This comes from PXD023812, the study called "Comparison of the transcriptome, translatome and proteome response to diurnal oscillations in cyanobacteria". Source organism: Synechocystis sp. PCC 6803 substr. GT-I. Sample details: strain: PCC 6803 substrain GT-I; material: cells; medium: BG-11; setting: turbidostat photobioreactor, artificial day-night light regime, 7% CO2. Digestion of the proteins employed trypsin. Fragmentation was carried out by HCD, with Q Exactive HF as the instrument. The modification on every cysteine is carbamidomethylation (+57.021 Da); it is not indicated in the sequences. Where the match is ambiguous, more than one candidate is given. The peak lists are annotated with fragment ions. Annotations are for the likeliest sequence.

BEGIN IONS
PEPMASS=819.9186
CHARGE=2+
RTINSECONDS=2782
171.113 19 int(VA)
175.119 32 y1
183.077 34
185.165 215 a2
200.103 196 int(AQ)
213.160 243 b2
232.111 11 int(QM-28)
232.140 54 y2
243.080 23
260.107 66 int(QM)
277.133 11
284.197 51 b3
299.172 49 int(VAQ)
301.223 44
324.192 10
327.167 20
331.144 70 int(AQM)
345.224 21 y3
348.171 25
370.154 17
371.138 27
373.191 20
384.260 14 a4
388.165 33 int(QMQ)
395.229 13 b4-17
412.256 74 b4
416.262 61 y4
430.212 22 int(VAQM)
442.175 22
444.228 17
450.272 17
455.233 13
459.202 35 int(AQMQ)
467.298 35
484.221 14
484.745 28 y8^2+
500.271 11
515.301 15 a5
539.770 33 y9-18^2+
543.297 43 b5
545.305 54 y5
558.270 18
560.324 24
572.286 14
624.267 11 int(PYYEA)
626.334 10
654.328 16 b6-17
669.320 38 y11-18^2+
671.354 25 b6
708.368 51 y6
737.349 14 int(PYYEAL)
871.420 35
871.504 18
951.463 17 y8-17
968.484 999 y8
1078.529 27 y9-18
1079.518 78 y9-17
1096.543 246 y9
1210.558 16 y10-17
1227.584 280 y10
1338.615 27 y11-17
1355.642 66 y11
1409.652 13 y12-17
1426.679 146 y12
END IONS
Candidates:
1) LVAQMQPYYEALGR	99%
Elemental formula: C74H115N19O21S; Error: -0.6 ppm; From protein: Slr1535 protein (slr1535, P73420); Location: 275-288; Species: Synechocystis sp.; Observed mass: 1637.823 Da; Stretches of unproven order: L1-V2, P7-Y8